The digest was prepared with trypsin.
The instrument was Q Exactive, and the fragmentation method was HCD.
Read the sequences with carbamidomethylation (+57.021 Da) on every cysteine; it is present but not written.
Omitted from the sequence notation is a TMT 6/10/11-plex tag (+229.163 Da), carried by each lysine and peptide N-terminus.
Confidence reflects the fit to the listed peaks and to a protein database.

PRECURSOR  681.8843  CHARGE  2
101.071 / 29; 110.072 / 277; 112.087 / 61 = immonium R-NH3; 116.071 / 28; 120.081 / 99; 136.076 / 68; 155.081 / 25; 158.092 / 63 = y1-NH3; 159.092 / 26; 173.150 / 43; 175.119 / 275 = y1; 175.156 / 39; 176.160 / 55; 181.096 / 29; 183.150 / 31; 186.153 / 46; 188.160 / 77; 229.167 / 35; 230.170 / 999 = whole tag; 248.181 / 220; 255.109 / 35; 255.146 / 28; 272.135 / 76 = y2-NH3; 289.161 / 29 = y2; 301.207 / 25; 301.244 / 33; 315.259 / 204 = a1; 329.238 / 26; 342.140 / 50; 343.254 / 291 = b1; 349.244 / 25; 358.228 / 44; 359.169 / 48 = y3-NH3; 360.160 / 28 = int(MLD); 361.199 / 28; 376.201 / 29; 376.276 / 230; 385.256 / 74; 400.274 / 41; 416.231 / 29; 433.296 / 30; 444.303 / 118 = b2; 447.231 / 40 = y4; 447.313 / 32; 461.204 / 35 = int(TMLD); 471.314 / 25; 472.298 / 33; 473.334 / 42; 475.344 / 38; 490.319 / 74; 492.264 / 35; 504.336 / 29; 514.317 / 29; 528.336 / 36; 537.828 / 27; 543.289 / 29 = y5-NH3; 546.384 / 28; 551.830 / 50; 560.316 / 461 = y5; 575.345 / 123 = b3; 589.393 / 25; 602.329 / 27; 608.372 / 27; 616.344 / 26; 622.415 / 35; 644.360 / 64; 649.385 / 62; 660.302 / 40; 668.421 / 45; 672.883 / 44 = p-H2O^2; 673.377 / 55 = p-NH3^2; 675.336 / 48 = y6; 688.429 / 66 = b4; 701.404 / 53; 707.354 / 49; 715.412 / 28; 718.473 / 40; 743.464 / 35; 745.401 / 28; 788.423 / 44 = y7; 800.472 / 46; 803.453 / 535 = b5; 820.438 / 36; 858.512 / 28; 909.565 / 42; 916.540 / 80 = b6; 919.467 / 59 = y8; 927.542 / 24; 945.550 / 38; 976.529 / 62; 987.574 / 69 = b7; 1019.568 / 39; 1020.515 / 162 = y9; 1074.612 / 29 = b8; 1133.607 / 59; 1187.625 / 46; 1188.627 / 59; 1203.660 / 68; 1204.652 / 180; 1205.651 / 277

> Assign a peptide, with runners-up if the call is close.
LTMLDIASNR
Probability: 0.99

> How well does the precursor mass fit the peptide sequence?
The calculated m/z equals 681.8843; accordingly, the error equals +0.1 ppm.

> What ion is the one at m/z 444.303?
m/z: 444.303 | Ion: b2 | Description: the first 2 residues (LT), charge 1+

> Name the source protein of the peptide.
Protein phosphatase 1 regulatory subunit 7 (PPP1R7, Q15435), residues 276 to 285.

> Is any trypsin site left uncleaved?
None.